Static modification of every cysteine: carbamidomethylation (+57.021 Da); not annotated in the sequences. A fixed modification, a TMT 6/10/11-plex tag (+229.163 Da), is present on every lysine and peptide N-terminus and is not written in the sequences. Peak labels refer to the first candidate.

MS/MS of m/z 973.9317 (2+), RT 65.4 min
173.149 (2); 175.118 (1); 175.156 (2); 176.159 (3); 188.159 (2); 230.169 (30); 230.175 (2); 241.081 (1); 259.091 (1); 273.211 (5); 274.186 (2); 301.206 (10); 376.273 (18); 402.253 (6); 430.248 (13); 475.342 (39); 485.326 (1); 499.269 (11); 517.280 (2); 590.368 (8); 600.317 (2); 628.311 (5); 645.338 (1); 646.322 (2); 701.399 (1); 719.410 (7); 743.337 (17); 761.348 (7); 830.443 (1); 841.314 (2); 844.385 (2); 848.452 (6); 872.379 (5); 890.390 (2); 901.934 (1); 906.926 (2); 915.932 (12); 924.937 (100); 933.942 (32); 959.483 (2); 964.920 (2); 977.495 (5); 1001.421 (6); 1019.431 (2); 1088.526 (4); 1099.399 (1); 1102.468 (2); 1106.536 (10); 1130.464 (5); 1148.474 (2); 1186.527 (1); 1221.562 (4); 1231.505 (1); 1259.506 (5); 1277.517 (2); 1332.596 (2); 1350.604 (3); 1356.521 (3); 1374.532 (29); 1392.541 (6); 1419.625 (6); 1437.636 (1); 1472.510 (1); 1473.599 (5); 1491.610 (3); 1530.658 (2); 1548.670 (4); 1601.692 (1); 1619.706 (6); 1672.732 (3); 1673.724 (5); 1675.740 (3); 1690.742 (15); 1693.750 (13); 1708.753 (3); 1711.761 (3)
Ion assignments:
y(1) +K 376.27
y(2) +V 475.34
y(3) +D 590.37
y(4) +E 719.41
y(5) +E 848.45
y(6) +E 977.50
y(7) +E 1106.54
y(8) +D 1221.56
y(9) +E 1350.60
b(1) +A 301.21
b(2) +E 430.25
b(5) +S[+79.9663]ED 841.31
b(7) +EE 1099.40
b(10) +EED 1472.51
y(4)-H2O 701.40
y(5)-H2O 830.44
y(6)-H2O 959.48
y(7)-H2O 1088.53
y(9)-H2O 1332.60
y(10)-H3PO4 1419.63
y(11)-H3PO4 1548.67
b(3)-H3PO4 499.27
b(4)-H3PO4 628.31
b(5)-H3PO4 743.34
b(6)-H3PO4 872.38
b(7)-H3PO4 1001.42
b(8)-H3PO4 1130.46
b(9)-H3PO4 1259.51
b(10)-H3PO4 1374.53
b(11)-H3PO4 1473.60
a(1) 273.21
a(2) 402.25
precursor-H3PO4 2+ 924.94
precursor-H2O 2+ 964.92
internal EE-H2O 241.08
internal EE 259.09
cleaved tag 230.17
Sequences that fit:
  AES[+79.9663]EDEEEEDVK: 99%
Cleavages seen: 11 of 11
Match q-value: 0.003
Taxon: Homo sapiens
Precursor neutral mass: 1945.849 Da
Order not fixed by the main ion series: none

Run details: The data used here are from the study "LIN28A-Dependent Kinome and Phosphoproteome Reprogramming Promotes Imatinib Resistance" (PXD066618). This one is from Homo sapiens. Recorded for this sample: material: cells; medium: IMDM with GlutaMAX and 10% fetal bovine serum; extract: pSer/pThr phosphopeptides (Ti4+-IMAC). Proteolysis: trypsin. Spectra from Q Exactive Plus, fragmentation method HCD.